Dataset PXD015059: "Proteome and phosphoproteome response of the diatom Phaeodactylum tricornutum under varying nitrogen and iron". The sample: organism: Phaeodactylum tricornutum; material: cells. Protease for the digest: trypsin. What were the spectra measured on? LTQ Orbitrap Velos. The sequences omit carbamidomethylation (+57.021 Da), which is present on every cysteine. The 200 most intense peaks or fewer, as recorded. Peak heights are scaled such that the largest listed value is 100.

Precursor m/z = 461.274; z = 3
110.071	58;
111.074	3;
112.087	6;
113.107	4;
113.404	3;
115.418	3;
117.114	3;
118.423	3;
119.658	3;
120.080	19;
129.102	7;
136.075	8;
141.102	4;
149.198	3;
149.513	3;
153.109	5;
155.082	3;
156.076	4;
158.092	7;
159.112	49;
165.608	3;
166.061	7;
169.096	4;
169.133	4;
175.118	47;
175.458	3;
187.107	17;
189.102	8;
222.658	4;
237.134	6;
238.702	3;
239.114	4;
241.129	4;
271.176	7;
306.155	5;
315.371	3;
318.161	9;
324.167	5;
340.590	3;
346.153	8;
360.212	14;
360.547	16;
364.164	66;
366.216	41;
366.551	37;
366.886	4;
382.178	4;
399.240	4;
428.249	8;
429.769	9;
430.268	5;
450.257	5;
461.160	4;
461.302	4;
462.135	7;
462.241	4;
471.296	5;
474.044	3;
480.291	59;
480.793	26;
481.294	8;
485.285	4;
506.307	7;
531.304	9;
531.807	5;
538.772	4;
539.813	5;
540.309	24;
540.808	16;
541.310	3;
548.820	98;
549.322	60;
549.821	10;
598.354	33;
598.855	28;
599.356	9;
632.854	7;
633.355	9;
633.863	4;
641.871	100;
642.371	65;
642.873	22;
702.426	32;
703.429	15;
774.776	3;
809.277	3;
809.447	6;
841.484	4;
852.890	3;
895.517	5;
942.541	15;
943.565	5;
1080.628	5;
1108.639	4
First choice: VSVHTRPVAFIR (very strong)
Chemical formula: C63H104N20O15; Calculated monoisotopic mass: 1380.7990 Da; Share of listed intensity explained: 76%; Bonds covered: 8 of 11; Cleavage: one end was not made by the enzyme; Residues whose order the peaks leave open: P7-V8, A9-I11
Fragment ions: 110.071 Imm-H, 111.074 Imm-H iso1, 112.087 Imm-R-NH3, 120.080 Imm-F, 158.092 y1-NH3, 159.112 a2, 169.096 b2-H2O, 175.118 y1, 187.107 b2, 237.134 int(VH), 239.114 int(HT), 271.176 y2-NH3, 306.155 int(SVH-H2O), 324.167 int(SVH), 366.216 y9+++, 366.551 y9+++ iso1, 366.886 y9+++ iso2, 399.240 y10+++, 428.249 y11+++, 429.769 y7++, 430.268 y7++ iso1, 480.291 y8++, 480.793 y8++ iso1, 481.294 y8++ iso2, 506.307 y4, 539.813 y9-H2O++, 540.309 y9-NH3++, 540.808 y9-NH3++ iso1, 541.310 y9-NH3++ iso2, 548.820 y9++, 549.322 y9++ iso1, 549.821 y9++ iso2, 598.354 y10++, 598.855 y10++ iso1, 599.356 y10++ iso2, 633.355 y11-NH3++, 641.871 y11++, 642.371 y11++ iso1, 642.873 y11++ iso2, 702.426 y6, 703.429 y6 iso1, 942.541 y8-NH3